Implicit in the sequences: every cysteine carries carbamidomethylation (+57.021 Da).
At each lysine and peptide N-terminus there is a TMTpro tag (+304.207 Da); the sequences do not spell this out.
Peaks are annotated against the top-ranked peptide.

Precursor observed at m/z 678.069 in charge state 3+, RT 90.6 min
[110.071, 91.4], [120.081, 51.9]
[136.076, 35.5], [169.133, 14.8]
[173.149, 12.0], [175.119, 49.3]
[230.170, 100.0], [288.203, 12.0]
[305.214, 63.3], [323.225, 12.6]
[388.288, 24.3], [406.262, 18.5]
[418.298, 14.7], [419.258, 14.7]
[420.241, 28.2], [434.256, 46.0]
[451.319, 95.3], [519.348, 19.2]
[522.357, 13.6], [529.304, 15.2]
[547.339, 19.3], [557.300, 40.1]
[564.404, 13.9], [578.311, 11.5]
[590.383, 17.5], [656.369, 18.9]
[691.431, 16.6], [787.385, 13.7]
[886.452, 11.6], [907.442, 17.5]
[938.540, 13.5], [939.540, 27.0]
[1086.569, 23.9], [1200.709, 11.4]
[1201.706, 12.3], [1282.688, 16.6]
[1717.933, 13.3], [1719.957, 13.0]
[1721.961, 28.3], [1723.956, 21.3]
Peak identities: y1 (451.319), whole tag (305.214), b1 (434.256), b2 (547.339), a2 (519.348), a1 (406.262), b5 (907.442)
Peptide matches:
- EIMNDLEKK (0.98)
PTMs: only the fixed ones; Theoretical neutral mass: 2031.1856 Da; Protein: DNA mismatch repair protein Msh2 (MSH2, P43246); Organism: Homo sapiens; Order taken from the database: M3-D5, L6-K8

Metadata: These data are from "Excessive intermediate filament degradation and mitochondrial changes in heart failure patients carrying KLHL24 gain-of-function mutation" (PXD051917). Source species: Homo sapiens. Digestion was done with trypsin. Fragment spectra were generated by HCD and measured on Orbitrap Exploris 480.